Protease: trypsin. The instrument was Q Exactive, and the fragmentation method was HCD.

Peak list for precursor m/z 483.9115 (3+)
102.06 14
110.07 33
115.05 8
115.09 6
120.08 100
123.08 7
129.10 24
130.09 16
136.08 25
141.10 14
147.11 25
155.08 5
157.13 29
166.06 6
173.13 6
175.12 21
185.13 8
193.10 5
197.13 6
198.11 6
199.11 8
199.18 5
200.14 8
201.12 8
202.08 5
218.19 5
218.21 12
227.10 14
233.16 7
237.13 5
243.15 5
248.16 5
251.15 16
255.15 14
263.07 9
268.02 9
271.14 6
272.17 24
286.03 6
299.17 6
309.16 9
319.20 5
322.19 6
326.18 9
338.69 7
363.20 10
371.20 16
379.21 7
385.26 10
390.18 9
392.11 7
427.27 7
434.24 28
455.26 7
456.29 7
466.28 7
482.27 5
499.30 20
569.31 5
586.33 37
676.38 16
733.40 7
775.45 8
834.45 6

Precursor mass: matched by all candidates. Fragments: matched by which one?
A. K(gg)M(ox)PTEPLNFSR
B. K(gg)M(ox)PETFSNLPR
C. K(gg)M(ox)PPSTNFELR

The answer is B.

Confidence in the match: confident
Peaks accounted for:
  102.06 immonium E
  120.08 immonium F
  175.12 y1
  255.15 y2-NH3
  272.17 y2
  326.18 b2-CH4SO
  385.26 y3
  390.18 b2
  482.27 y4-NH3
  499.30 y4
  569.31 y5-NH3
  586.33 y5
  733.40 y6
  834.45 y7